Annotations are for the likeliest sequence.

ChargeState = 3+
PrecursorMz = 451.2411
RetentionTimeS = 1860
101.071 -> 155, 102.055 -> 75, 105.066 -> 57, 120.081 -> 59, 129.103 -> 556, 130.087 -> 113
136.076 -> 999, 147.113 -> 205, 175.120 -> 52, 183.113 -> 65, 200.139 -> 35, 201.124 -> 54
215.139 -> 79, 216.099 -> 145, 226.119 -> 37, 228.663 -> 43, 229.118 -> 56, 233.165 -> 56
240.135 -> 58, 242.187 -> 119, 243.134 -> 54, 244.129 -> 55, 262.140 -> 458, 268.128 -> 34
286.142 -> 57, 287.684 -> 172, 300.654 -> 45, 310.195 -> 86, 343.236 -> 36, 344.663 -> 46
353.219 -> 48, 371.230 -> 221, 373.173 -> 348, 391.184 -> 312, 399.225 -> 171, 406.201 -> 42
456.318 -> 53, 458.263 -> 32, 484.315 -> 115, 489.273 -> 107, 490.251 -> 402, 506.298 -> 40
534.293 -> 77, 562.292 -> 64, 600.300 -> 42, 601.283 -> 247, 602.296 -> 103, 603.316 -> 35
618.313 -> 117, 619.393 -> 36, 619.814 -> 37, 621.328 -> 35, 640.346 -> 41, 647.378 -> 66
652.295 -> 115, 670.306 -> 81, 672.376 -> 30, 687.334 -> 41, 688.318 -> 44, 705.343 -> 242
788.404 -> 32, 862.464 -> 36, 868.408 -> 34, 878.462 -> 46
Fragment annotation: y(1) 147.113, y(2) 262.140, y(3) 391.184, y(4) 490.251, y(5) 618.313, y(6) 705.343, y(7) 868.408, y(10)^2 619.814, b(2) 242.187, b(3) 371.230, b(4) 484.315, b(5) 647.378, b(7) 862.464, y(1)-18 129.103, y(1)-17 130.087, y(2)-18 244.129, y(3)-18 373.173, y(5)-18 600.300, y(5)-17 601.283, y(5)-18^2 300.654, y(6)-18 687.334, y(6)-17 688.318, y(6)-17^2 344.663, b(3)-18 353.219, a(3) 343.236, a(4) 456.318, internal VE-28 201.124, internal EL-28 215.139, internal SQ 216.099, internal VE 229.118, internal EL 243.134, internal ELY 406.201, internal KELY 534.293, immonium Q 101.071, immonium E 102.055, immonium Y 136.076
Candidate sequences:
- LKELYSQVEDK 99%
Modified residues: none
Explained intensity: 76%
Bond coverage: 10 of 10
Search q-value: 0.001
Protein match: Magnesium-chelatase subunit ChlH, chloroplastic (CHLH, Q9FNB0)
Organism: Arabidopsis thaliana
Residues whose order the peaks leave open: none

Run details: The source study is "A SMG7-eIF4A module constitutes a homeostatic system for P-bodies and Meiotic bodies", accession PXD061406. The sample material stems from Arabidopsis thaliana. Protein cleavage by trypsin. Spectra were recorded on LTQ Orbitrap Elite using HCD fragmentation.